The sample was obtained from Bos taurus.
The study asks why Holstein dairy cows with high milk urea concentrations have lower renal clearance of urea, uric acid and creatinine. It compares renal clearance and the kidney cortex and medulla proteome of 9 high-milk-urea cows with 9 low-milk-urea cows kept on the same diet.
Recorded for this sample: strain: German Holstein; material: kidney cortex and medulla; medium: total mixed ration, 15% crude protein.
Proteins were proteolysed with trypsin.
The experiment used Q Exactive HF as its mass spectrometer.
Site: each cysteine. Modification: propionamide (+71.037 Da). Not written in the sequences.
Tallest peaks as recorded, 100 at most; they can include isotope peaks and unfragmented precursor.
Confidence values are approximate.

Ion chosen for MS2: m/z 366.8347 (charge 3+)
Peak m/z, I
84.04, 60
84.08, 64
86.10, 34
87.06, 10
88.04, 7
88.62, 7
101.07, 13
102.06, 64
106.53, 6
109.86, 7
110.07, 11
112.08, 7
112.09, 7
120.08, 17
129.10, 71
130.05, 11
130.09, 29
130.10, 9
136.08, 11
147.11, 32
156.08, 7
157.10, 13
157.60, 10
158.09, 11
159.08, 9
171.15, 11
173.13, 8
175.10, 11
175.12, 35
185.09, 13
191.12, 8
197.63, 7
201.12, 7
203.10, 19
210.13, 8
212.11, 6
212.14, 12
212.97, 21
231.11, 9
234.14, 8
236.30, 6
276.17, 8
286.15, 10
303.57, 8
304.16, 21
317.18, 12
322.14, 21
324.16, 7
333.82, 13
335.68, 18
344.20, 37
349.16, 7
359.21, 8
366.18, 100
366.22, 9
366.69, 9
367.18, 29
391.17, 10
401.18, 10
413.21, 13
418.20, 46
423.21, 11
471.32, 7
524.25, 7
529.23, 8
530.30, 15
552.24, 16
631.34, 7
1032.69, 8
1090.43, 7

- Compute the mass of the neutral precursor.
  1097.482 Da. Working: subtract the proton mass 1.00728 from the m/z, then multiply by 3.

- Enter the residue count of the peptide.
  Peptide length = 8 residues.

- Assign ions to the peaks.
  84.04: E-H2O immonium
84.08: K-NH3 immonium
87.06: N immonium
102.06: E immonium
112.09: R-NH3 immonium
120.08: F immonium
158.09: y1-NH3
175.12: y1
203.10: b3-H2O++
212.11: b3++
276.17: b2
286.15: y2-H2O
304.16: y2
359.21: b3-CH4SO
401.18: y3-NH3
418.20: y3
423.21: b3
529.23: y4-H2O
552.24: b4

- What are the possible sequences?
  KFM[Oxidation]EENER [very high, 99%]